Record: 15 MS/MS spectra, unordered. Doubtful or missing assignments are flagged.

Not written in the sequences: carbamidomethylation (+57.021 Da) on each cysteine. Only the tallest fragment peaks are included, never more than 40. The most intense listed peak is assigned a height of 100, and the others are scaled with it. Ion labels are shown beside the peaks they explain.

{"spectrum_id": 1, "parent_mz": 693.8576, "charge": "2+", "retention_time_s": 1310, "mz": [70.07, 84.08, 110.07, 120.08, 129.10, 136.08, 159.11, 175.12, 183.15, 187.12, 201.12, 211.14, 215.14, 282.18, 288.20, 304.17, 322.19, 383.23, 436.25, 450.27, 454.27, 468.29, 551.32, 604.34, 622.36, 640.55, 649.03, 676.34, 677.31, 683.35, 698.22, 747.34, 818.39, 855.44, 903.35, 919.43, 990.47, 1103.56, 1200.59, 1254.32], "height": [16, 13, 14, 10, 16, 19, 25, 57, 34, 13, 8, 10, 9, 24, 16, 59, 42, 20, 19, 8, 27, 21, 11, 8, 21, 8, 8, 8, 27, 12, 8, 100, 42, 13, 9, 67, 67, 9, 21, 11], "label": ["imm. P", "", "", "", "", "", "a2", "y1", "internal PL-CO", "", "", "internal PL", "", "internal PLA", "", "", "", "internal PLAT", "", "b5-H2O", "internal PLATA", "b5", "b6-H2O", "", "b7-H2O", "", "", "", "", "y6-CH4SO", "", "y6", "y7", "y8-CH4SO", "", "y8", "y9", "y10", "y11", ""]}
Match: SVPLATAPM[Oxidation]AEQR (very strong, 99%)
Share of listed intensity explained: 65%
Backbone bonds with an ion: 7 of 12
Protein match: Coatomer subunit gamma-1 (COPG1, Q9Y678)
Taxon: Homo sapiens

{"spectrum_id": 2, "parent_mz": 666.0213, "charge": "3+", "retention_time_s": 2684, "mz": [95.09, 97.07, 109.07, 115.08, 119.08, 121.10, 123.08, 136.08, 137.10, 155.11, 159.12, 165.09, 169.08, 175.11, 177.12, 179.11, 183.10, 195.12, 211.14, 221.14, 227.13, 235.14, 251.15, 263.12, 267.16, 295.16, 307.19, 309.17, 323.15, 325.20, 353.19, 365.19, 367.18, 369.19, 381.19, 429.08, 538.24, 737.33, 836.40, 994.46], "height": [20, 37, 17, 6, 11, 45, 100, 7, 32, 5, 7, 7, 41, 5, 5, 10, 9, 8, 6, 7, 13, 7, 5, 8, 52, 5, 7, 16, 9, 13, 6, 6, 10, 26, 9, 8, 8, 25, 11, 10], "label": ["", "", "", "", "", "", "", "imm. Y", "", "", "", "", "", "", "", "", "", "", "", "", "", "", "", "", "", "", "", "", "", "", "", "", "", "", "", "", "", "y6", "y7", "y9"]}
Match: LLETVLGYISAVAQSM[Oxidation]ER (weak, 60%) / another sequence or form (weak, 40%)

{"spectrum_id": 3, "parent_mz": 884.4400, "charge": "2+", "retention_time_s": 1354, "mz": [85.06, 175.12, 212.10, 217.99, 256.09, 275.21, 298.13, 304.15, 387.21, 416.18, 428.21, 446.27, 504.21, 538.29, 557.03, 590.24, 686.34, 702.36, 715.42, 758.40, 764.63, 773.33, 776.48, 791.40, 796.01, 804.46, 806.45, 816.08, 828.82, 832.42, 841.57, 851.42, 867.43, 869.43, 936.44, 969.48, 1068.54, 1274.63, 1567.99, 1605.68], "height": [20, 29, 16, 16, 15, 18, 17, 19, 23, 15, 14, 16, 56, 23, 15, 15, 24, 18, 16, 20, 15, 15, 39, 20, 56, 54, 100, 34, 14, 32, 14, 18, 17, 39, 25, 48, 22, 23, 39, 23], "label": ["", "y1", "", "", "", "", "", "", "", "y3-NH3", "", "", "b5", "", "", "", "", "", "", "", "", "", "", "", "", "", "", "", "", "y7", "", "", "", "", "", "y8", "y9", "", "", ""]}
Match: IAGM[Oxidation]DPVVHSALQEER (strong, 90%)
Share of listed intensity explained: 19%
Backbone bonds with an ion: 5 of 15
Protein match: 4'-phosphopantetheine phosphatase (PANK4, Q9NVE7)
Taxon: Homo sapiens

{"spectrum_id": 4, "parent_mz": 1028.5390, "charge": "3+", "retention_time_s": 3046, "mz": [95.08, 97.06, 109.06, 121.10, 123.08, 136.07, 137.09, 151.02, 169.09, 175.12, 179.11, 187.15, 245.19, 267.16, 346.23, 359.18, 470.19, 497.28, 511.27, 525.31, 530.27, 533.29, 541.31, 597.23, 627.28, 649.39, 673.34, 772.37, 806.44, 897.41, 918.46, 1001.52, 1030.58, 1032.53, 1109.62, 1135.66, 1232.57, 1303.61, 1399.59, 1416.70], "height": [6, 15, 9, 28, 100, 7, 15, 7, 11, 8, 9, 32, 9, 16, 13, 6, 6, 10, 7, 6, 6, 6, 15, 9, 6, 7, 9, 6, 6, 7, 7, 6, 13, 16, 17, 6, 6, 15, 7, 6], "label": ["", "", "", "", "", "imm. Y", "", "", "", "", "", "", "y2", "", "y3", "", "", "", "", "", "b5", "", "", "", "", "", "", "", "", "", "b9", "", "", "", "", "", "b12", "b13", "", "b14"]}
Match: VPSM[Oxidation]VSTSLNAEALQYLQGYLQAASVTLL (strong, 90%)
Share of listed intensity explained: 14%
Backbone bonds with an ion: 7 of 28
Protein match: Exportin-2 (CSE1L, P55060)
Taxon: Homo sapiens

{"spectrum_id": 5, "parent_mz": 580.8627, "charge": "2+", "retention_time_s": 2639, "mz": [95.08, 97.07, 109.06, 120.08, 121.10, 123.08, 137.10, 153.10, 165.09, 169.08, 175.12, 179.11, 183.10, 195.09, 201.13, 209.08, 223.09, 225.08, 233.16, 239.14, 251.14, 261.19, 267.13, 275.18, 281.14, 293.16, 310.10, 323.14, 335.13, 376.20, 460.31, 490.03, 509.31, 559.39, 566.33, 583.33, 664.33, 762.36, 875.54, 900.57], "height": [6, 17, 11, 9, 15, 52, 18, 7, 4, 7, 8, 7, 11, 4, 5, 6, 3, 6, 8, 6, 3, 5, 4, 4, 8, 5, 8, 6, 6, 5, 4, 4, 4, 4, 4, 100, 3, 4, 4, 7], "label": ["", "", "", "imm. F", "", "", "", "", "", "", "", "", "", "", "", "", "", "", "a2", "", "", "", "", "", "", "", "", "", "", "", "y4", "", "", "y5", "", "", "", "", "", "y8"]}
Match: LFDLLVLSLK (strong, 90%)
Share of listed intensity explained: 8%
Backbone bonds with an ion: 3 of 9
Protein match: Cytoplasmic dynein 2 heavy chain 1 (DYNC2H1, Q8NCM8)
Taxon: Homo sapiens

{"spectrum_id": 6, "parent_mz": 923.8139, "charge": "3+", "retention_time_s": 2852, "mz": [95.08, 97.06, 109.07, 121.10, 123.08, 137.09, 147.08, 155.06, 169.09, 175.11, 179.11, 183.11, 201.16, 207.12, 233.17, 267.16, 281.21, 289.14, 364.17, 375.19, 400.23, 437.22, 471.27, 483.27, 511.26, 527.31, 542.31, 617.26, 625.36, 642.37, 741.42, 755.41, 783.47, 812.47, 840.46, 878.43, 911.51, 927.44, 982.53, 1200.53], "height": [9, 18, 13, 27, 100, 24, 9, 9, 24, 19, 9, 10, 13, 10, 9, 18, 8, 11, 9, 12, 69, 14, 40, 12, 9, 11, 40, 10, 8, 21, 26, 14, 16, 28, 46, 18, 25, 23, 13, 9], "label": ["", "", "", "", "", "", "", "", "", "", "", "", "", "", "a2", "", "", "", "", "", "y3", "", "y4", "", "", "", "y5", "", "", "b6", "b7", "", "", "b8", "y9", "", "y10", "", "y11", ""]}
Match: FLNPAVVAPDAFDIVAM[Oxidation]AAGGALAAPQR (strong, 90%)
Share of listed intensity explained: 39%
Backbone bonds with an ion: 9 of 27
Protein match: Ras GTPase-activating-like protein IQGAP3 (IQGAP3, Q86VI3)
Taxon: Homo sapiens

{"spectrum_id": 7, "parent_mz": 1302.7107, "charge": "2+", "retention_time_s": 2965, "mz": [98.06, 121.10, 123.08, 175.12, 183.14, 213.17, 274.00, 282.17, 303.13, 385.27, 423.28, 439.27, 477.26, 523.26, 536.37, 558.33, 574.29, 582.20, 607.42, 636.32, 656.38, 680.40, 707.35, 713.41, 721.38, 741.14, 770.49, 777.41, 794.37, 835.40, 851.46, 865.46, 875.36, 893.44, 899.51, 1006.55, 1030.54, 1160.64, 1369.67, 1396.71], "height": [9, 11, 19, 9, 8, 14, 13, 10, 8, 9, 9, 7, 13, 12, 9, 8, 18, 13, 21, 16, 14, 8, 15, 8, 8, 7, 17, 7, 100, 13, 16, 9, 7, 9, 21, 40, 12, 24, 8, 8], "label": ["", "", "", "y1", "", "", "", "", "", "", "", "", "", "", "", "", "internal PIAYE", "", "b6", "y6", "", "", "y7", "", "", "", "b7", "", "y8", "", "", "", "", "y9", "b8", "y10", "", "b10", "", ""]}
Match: LVLPIAYEFNPELVLVSAGFDAAR (strong, 90%)
Share of listed intensity explained: 49%
Backbone bonds with an ion: 10 of 23
Protein match: Protein deacetylase HDAC6 (HDAC6, Q9UBN7)
Taxon: Homo sapiens

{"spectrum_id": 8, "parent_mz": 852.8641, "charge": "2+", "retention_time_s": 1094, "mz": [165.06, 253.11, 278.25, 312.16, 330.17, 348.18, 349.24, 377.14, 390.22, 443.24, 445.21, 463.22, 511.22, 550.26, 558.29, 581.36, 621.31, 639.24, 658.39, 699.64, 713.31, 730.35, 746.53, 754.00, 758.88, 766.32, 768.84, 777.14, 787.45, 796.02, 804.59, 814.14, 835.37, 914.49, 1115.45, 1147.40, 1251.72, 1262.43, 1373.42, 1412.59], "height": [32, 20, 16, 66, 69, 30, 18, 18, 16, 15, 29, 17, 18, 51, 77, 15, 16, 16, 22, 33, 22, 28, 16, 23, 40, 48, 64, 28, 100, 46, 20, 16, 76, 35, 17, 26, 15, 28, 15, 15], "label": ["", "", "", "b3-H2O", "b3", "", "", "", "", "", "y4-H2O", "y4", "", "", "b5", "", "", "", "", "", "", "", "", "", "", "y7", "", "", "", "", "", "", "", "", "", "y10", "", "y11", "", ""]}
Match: ISELDSM[Oxidation]M[Oxidation]SESDNSK (strong, 90%)
Share of listed intensity explained: 28%
Backbone bonds with an ion: 5 of 14
Protein match: ORC ubiquitin ligase 1 (OBI1, Q5W0B1)
Taxon: Homo sapiens

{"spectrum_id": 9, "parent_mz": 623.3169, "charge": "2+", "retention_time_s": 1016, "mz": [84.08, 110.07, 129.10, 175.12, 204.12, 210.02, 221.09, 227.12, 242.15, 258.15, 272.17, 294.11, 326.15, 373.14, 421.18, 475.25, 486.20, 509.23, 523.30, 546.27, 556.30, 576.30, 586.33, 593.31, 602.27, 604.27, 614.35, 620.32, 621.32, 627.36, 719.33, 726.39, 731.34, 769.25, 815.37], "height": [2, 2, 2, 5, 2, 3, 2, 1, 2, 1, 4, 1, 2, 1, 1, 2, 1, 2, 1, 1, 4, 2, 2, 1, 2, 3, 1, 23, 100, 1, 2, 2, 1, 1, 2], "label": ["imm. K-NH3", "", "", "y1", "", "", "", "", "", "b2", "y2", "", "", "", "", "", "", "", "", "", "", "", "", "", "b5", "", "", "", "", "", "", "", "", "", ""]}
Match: KEQSEVSVSPR (strong, 90%)
Share of listed intensity explained: 7%
Backbone bonds with an ion: 4 of 10
Protein match: Arginine/serine-rich coiled-coil protein 2 (RSRC2, Q7L4I2)
Taxon: Homo sapiens

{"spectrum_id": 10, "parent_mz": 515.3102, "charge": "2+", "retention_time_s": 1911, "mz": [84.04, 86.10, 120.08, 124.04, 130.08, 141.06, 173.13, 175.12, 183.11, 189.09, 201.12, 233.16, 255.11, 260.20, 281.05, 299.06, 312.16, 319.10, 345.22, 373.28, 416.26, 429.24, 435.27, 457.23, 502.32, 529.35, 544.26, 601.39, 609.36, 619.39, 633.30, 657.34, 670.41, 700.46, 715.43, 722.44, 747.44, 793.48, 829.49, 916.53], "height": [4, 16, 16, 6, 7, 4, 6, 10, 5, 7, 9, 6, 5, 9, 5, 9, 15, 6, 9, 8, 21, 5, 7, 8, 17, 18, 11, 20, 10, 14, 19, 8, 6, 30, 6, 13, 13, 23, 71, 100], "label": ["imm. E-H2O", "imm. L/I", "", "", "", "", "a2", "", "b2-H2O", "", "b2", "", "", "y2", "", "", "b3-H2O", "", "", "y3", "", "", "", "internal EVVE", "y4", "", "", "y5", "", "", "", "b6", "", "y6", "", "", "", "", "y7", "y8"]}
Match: ISEVVELLK (very strong, 99%)
Share of listed intensity explained: 56%
Backbone bonds with an ion: 7 of 8
Protein match: DNA mismatch repair protein Msh6 (MSH6, P52701)
Taxon: Homo sapiens

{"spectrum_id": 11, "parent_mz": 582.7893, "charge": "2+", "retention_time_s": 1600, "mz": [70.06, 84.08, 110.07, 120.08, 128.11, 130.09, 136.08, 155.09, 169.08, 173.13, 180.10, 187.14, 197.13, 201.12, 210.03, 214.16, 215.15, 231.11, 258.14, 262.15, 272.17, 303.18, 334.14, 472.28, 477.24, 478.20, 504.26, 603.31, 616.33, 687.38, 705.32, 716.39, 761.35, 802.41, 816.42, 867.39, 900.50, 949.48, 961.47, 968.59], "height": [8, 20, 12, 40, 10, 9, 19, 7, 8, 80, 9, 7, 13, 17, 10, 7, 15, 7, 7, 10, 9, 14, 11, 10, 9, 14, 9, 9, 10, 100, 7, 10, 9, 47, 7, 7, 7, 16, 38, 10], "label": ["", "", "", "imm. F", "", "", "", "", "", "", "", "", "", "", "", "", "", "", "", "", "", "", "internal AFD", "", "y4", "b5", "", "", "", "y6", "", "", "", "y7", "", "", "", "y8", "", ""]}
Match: GSAFDPLSQSR (very strong, 99%)
Share of listed intensity explained: 35%
Backbone bonds with an ion: 4 of 10
Protein match: Intraflagellar transport protein 88 homolog (IFT88, Q13099)
Taxon: Homo sapiens

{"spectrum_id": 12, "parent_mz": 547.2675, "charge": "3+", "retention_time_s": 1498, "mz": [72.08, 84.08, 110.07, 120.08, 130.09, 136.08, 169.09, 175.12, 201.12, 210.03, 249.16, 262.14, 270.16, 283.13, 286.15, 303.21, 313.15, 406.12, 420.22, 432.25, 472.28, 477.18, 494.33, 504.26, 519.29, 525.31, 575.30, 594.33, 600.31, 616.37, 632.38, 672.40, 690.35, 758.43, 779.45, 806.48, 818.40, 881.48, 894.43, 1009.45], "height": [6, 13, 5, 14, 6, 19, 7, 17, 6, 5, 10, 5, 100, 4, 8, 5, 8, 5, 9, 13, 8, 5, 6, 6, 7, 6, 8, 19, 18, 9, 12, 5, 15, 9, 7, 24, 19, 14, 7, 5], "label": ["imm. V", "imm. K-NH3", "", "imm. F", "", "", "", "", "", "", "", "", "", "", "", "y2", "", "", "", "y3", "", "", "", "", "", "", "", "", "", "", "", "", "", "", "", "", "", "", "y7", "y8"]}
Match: GLVVDM[Oxidation]DGFEEERK (strong, 90%)
Share of listed intensity explained: 13%
Backbone bonds with an ion: 4 of 13
Protein match: Alanine--tRNA ligase, cytoplasmic (AARS1, P49588)
Taxon: Homo sapiens

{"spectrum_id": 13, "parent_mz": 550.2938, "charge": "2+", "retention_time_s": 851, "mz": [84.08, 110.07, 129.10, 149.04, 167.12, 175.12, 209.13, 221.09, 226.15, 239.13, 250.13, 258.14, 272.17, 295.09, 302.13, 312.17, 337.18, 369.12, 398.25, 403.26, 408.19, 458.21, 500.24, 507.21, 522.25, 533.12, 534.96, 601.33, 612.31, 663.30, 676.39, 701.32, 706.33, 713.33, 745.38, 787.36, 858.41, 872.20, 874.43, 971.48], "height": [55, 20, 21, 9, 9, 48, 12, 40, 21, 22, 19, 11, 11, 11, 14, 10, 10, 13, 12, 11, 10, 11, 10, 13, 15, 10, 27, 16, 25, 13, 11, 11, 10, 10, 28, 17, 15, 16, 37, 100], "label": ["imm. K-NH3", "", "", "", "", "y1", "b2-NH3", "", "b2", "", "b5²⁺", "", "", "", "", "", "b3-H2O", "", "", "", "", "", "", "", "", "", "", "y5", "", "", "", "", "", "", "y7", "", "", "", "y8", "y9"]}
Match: KPEGSPVTER (very strong, 99%)
Share of listed intensity explained: 44%
Backbone bonds with an ion: 5 of 9
Protein match: DNA polymerase epsilon catalytic subunit A (POLE, Q07864)
Taxon: Homo sapiens

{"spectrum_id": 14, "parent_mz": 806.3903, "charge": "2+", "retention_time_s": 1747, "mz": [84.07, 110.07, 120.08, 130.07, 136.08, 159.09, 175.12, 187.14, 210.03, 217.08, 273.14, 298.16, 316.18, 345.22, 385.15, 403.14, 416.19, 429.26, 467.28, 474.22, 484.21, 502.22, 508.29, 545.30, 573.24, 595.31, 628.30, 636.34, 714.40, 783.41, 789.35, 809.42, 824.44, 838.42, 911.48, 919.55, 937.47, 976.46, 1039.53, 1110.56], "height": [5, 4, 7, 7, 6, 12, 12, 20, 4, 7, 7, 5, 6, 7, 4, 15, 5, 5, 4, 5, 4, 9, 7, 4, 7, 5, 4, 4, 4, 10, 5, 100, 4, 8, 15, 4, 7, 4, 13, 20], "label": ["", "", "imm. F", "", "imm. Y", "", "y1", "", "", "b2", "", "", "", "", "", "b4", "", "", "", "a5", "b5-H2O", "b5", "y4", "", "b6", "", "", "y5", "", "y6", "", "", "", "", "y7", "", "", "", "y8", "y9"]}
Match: SEADVAQQFQYAVR (very strong, 99%)
Share of listed intensity explained: 37%
Backbone bonds with an ion: 9 of 13
Protein match: Gamma-tubulin complex component 3 (TUBGCP3, Q96CW5)
Taxon: Homo sapiens

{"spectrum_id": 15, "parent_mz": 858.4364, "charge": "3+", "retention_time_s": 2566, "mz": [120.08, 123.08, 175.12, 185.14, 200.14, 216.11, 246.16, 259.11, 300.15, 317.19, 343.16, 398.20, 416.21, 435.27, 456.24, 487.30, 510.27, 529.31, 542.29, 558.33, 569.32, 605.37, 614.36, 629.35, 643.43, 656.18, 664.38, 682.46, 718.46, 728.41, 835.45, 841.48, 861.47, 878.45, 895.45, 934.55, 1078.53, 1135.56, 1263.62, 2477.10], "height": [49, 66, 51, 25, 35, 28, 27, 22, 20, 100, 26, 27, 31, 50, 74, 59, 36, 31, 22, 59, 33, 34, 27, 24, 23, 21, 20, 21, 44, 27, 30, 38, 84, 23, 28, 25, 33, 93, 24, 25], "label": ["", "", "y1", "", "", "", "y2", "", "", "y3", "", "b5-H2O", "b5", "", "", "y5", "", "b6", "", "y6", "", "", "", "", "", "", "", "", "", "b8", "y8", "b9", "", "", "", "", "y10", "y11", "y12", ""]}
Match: AVSSAIAQLLGEVAQGNENYAGIAAR (strong, 90%)
Share of listed intensity explained: 42%
Backbone bonds with an ion: 13 of 25
Protein match: Talin-1 (TLN1, Q9Y490)
Taxon: Homo sapiens

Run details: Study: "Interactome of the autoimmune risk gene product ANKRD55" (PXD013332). The sample was obtained from Homo sapiens. Sample details: strain: HEK293; material: cells; genotype: overexpression of FLAG-ANKRD55 isoform 001; extract: total protein extract, FLAG immunoprecipitate; method: nanoLC-MS/MS, LTQ Orbitrap XL, DDA CID. Enzyme: trypsin. Note that fragmentation was by CID.